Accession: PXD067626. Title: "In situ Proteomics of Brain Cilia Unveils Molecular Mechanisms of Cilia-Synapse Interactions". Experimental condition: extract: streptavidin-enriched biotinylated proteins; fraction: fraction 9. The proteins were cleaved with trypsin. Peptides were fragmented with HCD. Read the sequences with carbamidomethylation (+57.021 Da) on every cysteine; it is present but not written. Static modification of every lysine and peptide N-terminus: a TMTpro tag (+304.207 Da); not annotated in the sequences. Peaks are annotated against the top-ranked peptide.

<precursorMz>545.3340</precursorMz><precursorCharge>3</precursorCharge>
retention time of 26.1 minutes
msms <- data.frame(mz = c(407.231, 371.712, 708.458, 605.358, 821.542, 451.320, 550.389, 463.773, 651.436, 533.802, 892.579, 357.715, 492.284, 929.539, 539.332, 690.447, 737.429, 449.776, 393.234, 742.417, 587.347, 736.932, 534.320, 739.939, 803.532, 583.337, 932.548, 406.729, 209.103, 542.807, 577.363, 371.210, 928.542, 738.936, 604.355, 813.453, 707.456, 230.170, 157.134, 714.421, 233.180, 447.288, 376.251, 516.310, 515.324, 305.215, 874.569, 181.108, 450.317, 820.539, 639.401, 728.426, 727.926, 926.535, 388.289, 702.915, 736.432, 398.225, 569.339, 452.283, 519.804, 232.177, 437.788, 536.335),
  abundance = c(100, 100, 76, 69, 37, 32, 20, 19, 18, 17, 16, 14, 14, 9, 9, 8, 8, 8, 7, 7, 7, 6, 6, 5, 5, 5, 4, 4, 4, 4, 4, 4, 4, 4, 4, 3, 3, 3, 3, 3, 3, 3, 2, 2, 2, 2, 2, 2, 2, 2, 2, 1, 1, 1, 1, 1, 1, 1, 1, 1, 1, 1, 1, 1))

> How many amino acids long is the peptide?
Residues: 11.

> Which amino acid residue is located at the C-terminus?
It is lysine (K).

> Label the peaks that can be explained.
y1 (451.320) | y2 (550.389) | y3 (651.436) | y4 (708.458) | y5 (821.542) | y6 (892.579) | y7^2 (515.324) | b1 (376.251) | b2 (447.288) | b3 (534.320) | b4 (605.358) | b5 (742.417) | b5^2 (371.712) | b6 (813.453) | b6^2 (407.231) | b7 (926.535) | b7^2 (463.773) | b8^2 (492.284) | b9^2 (542.807) | y4-H2O (690.447) | y5-H2O (803.532) | y6-H2O (874.569) | y6-H2O^2 (437.788) | b3-H2O (516.310) | b4-H2O (587.347) | b6-H2O^2 (398.225) | b9-H2O^2 (533.802) | b10-H2O^2 (583.337) | a4 (577.363) | a5 (714.421) | parent-H2O^3 (539.332) | AH-CO internal (181.108) | AH internal (209.103) | intact tag (305.215)

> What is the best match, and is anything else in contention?
AASAHAIGTVK (almost certain, 99%)

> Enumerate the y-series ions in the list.
y1, y2, y3, y4, y5, y6 and y7.

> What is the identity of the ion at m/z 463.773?
The peak at m/z 463.773 is b7^2: the first 7 residues (AASAHAI), charge 2+.